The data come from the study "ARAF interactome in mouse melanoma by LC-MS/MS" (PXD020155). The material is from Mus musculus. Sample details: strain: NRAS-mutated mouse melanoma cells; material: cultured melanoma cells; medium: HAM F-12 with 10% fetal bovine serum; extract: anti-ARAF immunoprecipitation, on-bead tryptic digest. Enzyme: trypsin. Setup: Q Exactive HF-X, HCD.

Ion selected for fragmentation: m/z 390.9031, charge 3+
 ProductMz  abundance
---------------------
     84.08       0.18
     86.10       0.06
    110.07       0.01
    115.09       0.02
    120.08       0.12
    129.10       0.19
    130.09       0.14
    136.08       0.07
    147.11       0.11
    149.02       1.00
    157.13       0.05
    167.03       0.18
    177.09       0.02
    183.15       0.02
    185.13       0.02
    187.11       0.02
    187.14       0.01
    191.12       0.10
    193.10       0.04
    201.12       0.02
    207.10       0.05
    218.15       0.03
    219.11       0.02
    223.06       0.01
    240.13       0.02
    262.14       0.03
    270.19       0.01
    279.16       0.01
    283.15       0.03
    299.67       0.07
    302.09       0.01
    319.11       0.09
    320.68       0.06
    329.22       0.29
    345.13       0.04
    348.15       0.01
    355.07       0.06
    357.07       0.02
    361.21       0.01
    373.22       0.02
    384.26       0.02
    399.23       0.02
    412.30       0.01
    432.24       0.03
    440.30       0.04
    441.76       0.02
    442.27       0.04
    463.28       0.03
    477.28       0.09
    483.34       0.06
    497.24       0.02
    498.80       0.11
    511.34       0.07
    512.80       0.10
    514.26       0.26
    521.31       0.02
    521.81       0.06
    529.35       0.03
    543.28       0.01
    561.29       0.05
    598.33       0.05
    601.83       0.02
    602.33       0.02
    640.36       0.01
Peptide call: RIEDLRVAAK (prob. 99%)
Precursor mass error: -0.5 ppm; Matched intensity: 38%; Bonds covered: 6 of 9; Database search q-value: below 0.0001; Protein's organism: Mus musculus; Neutral mass: 1169.687 Da
Interpreted peaks: imm. K-NH3 (84.08); imm. L/I (86.10); y1-H2O (129.10); y1-NH3 (130.09); y1 (147.11); b3-H2O^2+ (191.12); y2-NH3 (201.12); y2 (218.15); b2 (270.19); y6^2+ (329.22); b3 (399.23); int(LRVA) (440.30); b7^2+ (441.76); b8^2+ (477.28); b4-NH3 (497.24); b9^2+ (512.80); b4 (514.26)